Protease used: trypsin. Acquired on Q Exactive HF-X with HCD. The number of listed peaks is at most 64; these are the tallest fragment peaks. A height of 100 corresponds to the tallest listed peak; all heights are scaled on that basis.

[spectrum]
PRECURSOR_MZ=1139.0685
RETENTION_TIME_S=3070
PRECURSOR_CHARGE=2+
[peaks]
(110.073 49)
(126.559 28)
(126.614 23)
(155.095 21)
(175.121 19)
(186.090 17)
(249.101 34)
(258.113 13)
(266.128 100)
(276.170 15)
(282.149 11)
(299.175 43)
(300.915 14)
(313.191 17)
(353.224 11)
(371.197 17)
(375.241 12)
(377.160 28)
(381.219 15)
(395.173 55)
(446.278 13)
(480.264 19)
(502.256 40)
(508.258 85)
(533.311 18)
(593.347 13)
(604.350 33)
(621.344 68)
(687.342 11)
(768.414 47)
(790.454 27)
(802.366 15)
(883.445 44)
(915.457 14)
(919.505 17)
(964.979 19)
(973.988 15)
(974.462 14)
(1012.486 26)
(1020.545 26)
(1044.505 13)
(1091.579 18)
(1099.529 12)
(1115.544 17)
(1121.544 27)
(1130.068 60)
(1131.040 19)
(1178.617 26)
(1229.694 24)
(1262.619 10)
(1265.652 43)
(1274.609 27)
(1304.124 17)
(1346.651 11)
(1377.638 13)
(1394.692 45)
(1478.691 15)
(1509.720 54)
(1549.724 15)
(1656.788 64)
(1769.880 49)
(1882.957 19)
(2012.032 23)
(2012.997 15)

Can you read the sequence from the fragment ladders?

With m/z 1139.0685 and charge 2+, the precursor has a neutral mass of 2276.122 Da.

y series, C-terminal residue first, counted from water plus a proton (19.018):
y1 175.121: +156.103 = R
y2 276.170: +101.049 = T
y3 375.241: +99.071 = V
y4 446.278: +71.037 = A
y5 533.311: +87.033 = S
y6 604.350: +71.039 = A
y8 790.454: +186.104 = maybe S + V; order not shown
y10 1020.545: +230.091 = maybe E + T, or M + V; order not shown
y11 1091.579: +71.034 = A
y12 1178.617: +87.038 = S
y13 1265.652: +87.035 = S
y14 1394.692: +129.040 = E
y15 1509.720: +115.028 = D
y16 1656.788: +147.068 = F
y17 1769.880: +113.092 = L/I
y18 1882.957: +113.077 = L/I
Between the last y ion and the whole peptide (MH+): 394.17 = a stretch of undetermined residues

b ions in order from the N-terminus, measured from a proton (1.007):
b2 266.128: +265.121 = maybe H + Q; order not shown
b3 395.173: +129.045 = E
b4 508.258: +113.085 = L/I
b5 621.344: +113.086 = L/I
b6 768.414: +147.070 = F
b7 883.445: +115.031 = D
b8 1012.486: +129.041 = E
b9 1099.529: +87.043 = S

Putting the steps together: <265.121>ELLFDESSA<230.091><186.104>ASAVTR. This is not a full sequence. L stands for leucine or isoleucine, which have the same mass.

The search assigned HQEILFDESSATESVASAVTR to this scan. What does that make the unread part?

The gap of 265.121 is HQ, calculated 265.117.
The gap of 230.091 is TE, calculated 230.090.
The gap of 186.104 is SV, calculated 186.100.
Whole peptide: calculated 2276.092 Da, measured 2276.122.

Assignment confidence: confident
Fragment matches:
| m/z | ion |
|---|---|
| 175.121 | y1 +R |
| 276.170 | y2 +T |
| 375.241 | y3 +V |
| 446.278 | y4 +A |
| 533.311 | y5 +S |
| 604.350 | y6 +A |
| 790.454 | y8 +SV |
| 1020.545 | y10 +TE |
| 1091.579 | y11 +A |
| 1178.617 | y12 +S |
| 1265.652 | y13 +S |
| 1394.692 | y14 +E |
| 1509.720 | y15 +D |
| 1656.788 | y16 +F |
| 1769.880 | y17 +L |
| 1882.957 | y18 +I |
| 266.128 | b2 +HQ |
| 395.173 | b3 +E |
| 508.258 | b4 +I |
| 621.344 | b5 +L |
| 768.414 | b6 +F |
| 883.445 | b7 +D |
| 1012.486 | b8 +E |
| 1099.529 | b9 +S |
| 249.101 | b2-NH3 |
| 377.160 | b3-H2O |
| 480.264 | a4 |
| 593.347 | a5 |
| 1130.068 | prec-H2O^2+ |
| 258.113 | QE internal |
| 371.197 | QEI internal |
| 110.073 | immonium H |